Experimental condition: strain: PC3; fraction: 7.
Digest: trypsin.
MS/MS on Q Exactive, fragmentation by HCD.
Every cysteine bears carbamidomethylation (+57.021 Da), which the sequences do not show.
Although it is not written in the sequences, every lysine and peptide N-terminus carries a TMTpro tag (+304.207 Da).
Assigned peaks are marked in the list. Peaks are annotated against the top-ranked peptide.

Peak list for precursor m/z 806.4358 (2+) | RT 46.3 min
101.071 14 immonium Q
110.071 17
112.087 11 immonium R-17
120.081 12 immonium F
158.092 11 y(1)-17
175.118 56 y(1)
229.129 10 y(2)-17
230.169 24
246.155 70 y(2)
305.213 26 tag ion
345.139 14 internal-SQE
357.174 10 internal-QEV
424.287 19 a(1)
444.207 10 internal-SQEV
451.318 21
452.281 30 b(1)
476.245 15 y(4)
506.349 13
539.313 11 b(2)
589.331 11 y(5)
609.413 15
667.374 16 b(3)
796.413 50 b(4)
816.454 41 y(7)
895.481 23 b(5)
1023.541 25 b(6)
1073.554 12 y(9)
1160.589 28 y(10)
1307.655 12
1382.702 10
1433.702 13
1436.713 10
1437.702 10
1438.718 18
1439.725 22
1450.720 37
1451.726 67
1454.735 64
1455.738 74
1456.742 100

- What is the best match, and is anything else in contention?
  1) FSQEVQITEAR | very strong, 99%

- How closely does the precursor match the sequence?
  From the calculated m/z, 806.4367, an error of -1.1 ppm follows.

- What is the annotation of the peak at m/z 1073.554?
  The signal at m/z 1073.554 corresponds to y(9), namely the last 9 residues (QEVQITEAR), charge 1+.